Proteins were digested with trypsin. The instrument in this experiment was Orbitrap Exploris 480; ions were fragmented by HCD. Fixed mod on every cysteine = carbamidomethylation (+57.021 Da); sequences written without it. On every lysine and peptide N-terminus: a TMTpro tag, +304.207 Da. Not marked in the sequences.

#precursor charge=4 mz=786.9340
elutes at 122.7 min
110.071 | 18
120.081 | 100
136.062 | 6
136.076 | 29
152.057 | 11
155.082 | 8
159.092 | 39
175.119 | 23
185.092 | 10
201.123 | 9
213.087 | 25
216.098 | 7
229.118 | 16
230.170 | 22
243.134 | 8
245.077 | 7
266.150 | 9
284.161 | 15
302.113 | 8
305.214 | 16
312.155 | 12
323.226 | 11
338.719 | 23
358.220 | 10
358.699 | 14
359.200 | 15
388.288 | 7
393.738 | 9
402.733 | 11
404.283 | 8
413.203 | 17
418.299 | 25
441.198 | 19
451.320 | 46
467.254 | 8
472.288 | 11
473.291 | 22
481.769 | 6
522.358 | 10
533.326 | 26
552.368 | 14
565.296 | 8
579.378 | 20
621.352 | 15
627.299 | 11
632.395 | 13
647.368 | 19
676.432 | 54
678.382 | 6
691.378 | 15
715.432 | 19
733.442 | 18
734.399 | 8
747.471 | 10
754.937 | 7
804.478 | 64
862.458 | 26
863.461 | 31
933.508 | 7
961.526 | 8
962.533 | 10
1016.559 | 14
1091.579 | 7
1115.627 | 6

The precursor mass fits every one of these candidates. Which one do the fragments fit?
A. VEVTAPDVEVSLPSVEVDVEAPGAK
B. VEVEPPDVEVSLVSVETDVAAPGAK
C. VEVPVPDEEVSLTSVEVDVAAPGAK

A = VEVTAPDVEVSLPSVEVDVEAPGAK. Matched ions (b and y): 13 for A, 9 for B and 9 for C.

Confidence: 99%
Interpreted peaks: 451.320 -> y_1 | 522.358 -> y_2 | 579.378 -> y_3 | 676.432 -> y_4 | 338.719 -> y_4²⁺ | 747.471 -> y_5 | 404.283 -> b_1 | 533.326 -> b_2 | 632.395 -> b_3 | 733.442 -> b_4 | 804.478 -> b_5 | 1016.559 -> b_7 | 1115.627 -> b_8 | 715.432 -> b_4-H2O | 266.150 -> int PSV-H2O | 284.161 -> int PSV | 312.155 -> int PDV | 413.203 -> int PSVE | 441.198 -> int PDVE | 627.299 -> int PDVEVS | 305.214 -> whole tag